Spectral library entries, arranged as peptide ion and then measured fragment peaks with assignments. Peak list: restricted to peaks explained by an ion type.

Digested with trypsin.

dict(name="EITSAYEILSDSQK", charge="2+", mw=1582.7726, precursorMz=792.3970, peak_mz=np.array([129.101, 136.076, 147.112, 215.139, 225.123, 243.134, 326.172, 362.204, 413.203, 477.231, 533.250, 564.263, 677.349, 919.472, 1082.536, 1153.570, 1240.602, 1341.650]), int=np.array([100, 13, 14, 50, 6, 15, 14, 12, 8, 12, 7, 33, 29, 30, 50, 20, 24, 27]), ann=["y1-H2O", "Imm-Y", "y1", "a2", "b2-H2O", "b2", "b3-H2O", "y3", "b4-H2O", "y4", "y9-NH3^2", "y5", "y6", "y8", "y9", "y10", "y11", "y12"])
Assignment confidence: confident, 99%

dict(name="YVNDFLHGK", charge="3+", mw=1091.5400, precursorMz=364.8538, peak_mz=np.array([110.071, 120.081, 129.101, 136.075, 204.134, 235.142, 263.137, 341.194, 454.275, 601.347, 698.360, 716.371, 813.388, 830.414]), int=np.array([100, 39, 15, 91, 9, 23, 5, 14, 8, 12, 2, 13, 4, 11]), ann=["Imm-H", "Imm-F", "y1-H2O", "Imm-Y", "y2", "a2", "b2", "y3", "y4", "y5", "y6-H2O", "y6", "y7-NH3", "y7"])
Assignment confidence: confident, 99%

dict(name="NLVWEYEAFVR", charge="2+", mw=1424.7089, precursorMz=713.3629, peak_mz=np.array([120.080, 159.091, 175.122, 200.139, 228.134, 274.187, 286.155, 310.175, 327.203, 421.255, 492.294, 513.278, 784.399, 895.429, 913.440, 1082.500, 1099.521, 1198.590]), int=np.array([6, 6, 8, 49, 33, 2, 3, 3, 23, 2, 8, 2, 26, 4, 33, 2, 100, 34]), ann=["Imm-F", "Imm-W", "y1", "a2", "b2", "y2", "int VW", "b3-NH3", "b3", "y3", "y4", "b4", "y6", "y7-H2O", "y7", "y8-NH3", "y8", "y9"])
Assignment confidence: confident, 99%

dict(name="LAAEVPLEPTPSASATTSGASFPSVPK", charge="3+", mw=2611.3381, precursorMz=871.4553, peak_mz=np.array([120.081, 129.101, 147.112, 244.162, 256.161, 340.184, 371.190, 385.208, 456.282, 484.274, 527.321, 538.288, 761.419, 823.464, 832.445, 889.480, 976.497, 1077.556, 1178.599, 1573.782, 1591.785, 2129.043]), int=np.array([16, 79, 17, 100, 26, 32, 27, 52, 21, 46, 45, 16, 21, 30, 14, 49, 58, 29, 25, 14, 27, 17]), ann=["Imm-F", "y1-H2O", "y1", "y2", "b3", "int PLE", "int AAEV", "b4", "a5", "b5", "y5", "int PLEPT", "y7", "b8", "y8", "y9", "y10", "y11", "y12", "y17-H2O", "y17", "y22"])
Assignment confidence: confident, 99%